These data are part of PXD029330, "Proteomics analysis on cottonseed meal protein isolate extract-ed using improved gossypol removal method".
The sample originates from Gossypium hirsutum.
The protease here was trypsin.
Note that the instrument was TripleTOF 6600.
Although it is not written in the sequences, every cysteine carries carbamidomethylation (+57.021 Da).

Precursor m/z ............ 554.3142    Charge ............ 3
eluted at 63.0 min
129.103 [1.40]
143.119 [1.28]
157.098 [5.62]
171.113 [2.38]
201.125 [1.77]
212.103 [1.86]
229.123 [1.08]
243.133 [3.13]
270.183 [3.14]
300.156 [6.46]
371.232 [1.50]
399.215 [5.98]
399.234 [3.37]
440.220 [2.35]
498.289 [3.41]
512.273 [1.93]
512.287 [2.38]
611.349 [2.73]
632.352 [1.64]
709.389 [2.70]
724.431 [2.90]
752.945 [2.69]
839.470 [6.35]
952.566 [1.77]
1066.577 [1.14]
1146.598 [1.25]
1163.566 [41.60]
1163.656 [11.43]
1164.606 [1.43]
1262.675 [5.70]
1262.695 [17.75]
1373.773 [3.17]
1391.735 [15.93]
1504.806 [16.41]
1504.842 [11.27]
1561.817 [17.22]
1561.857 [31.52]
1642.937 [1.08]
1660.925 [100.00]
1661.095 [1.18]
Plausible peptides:
1. VGLEVPNIDLVLHDK	99%
Elemental formula: C75H125N19O23 | Precursor mass error: +0.7 ppm | Backbone bonds with an ion: 11 of 14 | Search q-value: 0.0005 | Protein: Gamma conglutin 1 (LOC107894474, A0A1U8IAU3) | Organism: Gossypium hirsutum | Precursor neutral mass: 1659.921 Da | Order not fixed by the main ion series: L12-K15
Explained peaks:
ion	m/z
parent	1660.925
y(14)	1561.857
y(11)	1262.695
y(12)	1391.735
y(10)	1163.656
y(13)	1504.842
internal-GLE	300.156
y(7)	839.470
b(2)	157.098
b(5)	498.289
b(3)	270.183
y(6)	724.431
y(5)	611.349
b(7)	709.389
y(4)	512.287
a(2)	129.103
y(10)-17	1146.598
y(9)	1066.577